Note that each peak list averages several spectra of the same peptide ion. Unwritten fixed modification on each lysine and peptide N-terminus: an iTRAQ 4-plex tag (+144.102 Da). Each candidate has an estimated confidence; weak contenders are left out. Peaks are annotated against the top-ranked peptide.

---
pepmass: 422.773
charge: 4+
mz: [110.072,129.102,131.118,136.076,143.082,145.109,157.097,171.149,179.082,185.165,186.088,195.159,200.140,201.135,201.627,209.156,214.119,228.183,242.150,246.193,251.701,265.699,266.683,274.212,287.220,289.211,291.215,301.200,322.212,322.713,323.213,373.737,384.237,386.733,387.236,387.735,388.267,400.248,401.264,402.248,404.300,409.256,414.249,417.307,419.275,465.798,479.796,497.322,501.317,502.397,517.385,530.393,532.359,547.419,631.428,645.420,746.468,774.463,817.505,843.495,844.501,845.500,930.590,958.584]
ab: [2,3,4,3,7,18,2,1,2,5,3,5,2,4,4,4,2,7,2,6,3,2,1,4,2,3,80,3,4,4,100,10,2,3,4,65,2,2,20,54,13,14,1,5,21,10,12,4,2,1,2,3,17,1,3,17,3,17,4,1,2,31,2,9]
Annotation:
y1 +K	291.215
y2 +Q	419.275
y3 +L	532.359
y3++	266.683
y4 +V	631.428
b1 +K	417.307
b1++	209.156
b2 +I	530.393
b2++	265.699
b3 +D	645.420
b3++	323.213
b4 +E	774.463
b4++	387.735
b5 +A	845.500
b6 +L	958.584
b6++	479.796
y2-H2O	401.264
y2-NH3	402.248
y2-NH3++	201.627
b5-H2O++	414.249
a2	502.397
a4	746.468
a5	817.505
a6	930.590
LQ internal	242.150
tag ion	145.109
Matches:
#1 KIDEALVVLQK [near certain, 99%]
Modifications: only the fixed ones
Monoisotopic mass: 1687.0609 Da
Explained intensity: 76%
Bonds covered: 10 of 10

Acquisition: The material is from Plasmodium falciparum. Ion dissociation was performed by HCD.